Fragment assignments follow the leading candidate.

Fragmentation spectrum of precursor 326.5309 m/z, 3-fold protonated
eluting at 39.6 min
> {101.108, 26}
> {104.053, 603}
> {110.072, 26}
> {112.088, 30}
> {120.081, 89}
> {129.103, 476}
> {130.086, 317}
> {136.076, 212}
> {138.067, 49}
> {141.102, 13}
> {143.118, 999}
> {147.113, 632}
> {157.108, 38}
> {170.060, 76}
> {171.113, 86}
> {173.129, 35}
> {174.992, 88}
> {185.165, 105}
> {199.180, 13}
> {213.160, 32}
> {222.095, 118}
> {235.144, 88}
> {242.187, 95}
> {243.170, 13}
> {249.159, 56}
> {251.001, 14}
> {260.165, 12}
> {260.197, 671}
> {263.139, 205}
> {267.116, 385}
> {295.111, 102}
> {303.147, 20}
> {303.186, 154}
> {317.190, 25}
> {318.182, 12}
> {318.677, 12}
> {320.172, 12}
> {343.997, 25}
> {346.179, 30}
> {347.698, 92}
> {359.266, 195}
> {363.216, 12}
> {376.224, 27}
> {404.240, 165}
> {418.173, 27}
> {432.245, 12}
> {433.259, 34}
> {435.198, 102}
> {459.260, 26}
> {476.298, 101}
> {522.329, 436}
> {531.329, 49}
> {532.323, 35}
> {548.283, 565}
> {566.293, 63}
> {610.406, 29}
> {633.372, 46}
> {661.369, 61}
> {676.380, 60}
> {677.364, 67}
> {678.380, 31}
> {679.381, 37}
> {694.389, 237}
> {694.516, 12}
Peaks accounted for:
- y1 +K, 147.113
- y2 +L, 260.197
- y4 +RD, 531.329
- y5 +Y, 694.389
- y5 2+, 347.698
- y6 2+ +I, 404.240
- b2 +GI, 171.113
- y1-H2O, 129.103
- y1-NH3, 130.086
- y2-H2O, 242.187
- y2-NH3, 243.170
- y5-H2O, 676.380
- y5-NH3, 677.364
- a2, 143.118
- int(YR), 320.172
- int(IYR), 433.259
- int(YRD), 435.198
- int(IYRD), 548.283
- imm K, 101.108
- imm R-NH3, 112.088
- imm Y, 136.076
Proposed sequence: GIIYRDLK
Match confidence: about even
Alternative assignments: GIIYRDIK, about even

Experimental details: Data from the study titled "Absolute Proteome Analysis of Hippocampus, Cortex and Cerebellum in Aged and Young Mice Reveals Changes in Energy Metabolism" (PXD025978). Sample species: Mus musculus. The peptides result from digestion with trypsin. Precursors were fragmented using HCD; instrument: Q Exactive HF.